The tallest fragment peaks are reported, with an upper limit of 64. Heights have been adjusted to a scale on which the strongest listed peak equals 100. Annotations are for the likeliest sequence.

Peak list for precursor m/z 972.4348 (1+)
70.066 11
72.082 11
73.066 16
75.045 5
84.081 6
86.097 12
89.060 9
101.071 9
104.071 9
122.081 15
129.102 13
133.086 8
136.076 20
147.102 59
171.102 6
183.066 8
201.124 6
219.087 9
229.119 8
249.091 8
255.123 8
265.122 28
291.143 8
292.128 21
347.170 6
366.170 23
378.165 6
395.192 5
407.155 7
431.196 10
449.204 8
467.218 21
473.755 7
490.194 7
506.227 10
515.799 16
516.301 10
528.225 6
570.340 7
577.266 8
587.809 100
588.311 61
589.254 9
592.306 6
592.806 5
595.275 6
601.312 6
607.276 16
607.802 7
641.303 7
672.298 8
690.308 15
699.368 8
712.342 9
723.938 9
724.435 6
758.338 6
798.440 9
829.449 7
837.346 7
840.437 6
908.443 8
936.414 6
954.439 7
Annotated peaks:
265.122: y2 +M[+15.9949]V
366.170: y3 +T
467.218: y4 +T
595.275: y5 +Q
758.338: y6 +Y
378.165: b3 +VDY
506.227: b4 +Q
607.276: b5 +T
201.124: y2-64
449.204: y4-18
577.266: y5-18
690.308: b6-18
837.346: b7-18
908.443: prec-64
407.155: int(DYQ)
72.082: imm V
101.071: imm Q
136.076: imm Y
Putative peptide: VDYQTTM[+15.9949]V (near certain, 99%)
Theoretical neutral mass: 971.4270 Da | Mass error: +0.5 ppm | Share of listed intensity explained: 27% | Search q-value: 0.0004 | Species: Homo sapiens | Measured neutral mass: 971.428 Da

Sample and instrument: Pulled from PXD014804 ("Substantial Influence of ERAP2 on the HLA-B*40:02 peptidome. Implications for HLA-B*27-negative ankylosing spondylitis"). Organism(s): Homo sapiens. HLA class I peptides immunopurified from 1x10^9 cells with W6/32 antibody, eluted with 1% TFA, 5 kDa filtered; Reprosil C18-Aqua capillary column, 180 min 7-40% acetonitrile gradient, Q Exactive Plus data-dependent MS/MS. Recorded for this sample: strain: HMy2.C1R transfected with HLA-B*40:02; material: B lymphoblastoid cells; extract: HLA class I-bound peptides (W6/32 immunoaffinity, acid elution). No digest: the peptides were measured without adding a protease. Fragmentation technique: HCD.